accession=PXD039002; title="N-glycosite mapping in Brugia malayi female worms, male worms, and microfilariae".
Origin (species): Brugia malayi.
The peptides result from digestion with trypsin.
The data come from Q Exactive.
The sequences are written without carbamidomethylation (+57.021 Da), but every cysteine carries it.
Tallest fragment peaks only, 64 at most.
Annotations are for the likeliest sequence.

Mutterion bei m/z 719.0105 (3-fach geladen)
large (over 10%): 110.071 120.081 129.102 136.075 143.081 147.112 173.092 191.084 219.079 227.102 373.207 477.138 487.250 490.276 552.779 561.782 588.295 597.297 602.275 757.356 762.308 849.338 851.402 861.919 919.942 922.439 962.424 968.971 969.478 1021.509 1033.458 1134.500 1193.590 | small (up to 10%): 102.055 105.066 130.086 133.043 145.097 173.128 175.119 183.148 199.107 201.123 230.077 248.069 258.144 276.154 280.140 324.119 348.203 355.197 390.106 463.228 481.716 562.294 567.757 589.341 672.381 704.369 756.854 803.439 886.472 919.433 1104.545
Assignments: y1 = 147.112 | y2 = 276.154 | y3 = 373.207 | y4 = 487.250 | y5 = 602.275 | y6 = 762.308 | y7 = 849.338 | y8 = 962.424 | y8++ = 481.716 | y9 = 1033.458 | y10 = 1134.500 | y10++ = 567.757 | y14++ = 756.854 | y16++ = 861.919 | y17++ = 919.433 | y18++ = 968.971 | b2 = 219.079 | b8 = 851.402 | b9 = 922.439 | b10 = 1021.509 | b11++ = 561.782 | b12 = 1193.590 | b12++ = 597.297 | y1-H2O = 129.102 | y1-NH3 = 130.086 | y2-H2O = 258.144 | y3-H2O = 355.197 | b11-H2O = 1104.545 | b11-H2O++ = 552.779 | b12-H2O++ = 588.295 | a2 = 191.084 | int. AA = 143.081 | int. TA-CO = 145.097 | int. TA = 173.092 | int. VT-CO = 173.128 | int. PE-CO = 199.107 | int. VT = 201.123 | int. PE = 227.102 | int. DN = 230.077 | int. SC = 248.069 | int. HAA = 280.140 | int. PLH = 348.203 | int. CDN = 390.106 | int. DPLH = 463.228 | int. SCDN = 477.138 | int. PLHAA = 490.276 | int. PLHAAV = 589.341 | immonium E = 102.055 | immonium H = 110.071 | immonium C(cam) = 133.043 | y14++ iso1 = 757.356 | y17++ iso1 = 919.942 | y18++ iso1 = 969.478
Assignment: SMVDPLHAAVTAISCDNPEK (99%)
Formula: C90H147N25O32S2 | Theoretical neutral mass: 2154.0085 Da | Matched intensity: 90% | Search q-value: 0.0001 | From protein: Triokinase/FMN cyclase (Bm6148, A0A0H5SDC7) | Location: 506-525 | Protein's organism: Brugia malayi | Observed mass: 2154.010 Da | Residues whose order the peaks leave open: S1-M2, P5-L6, H7-A8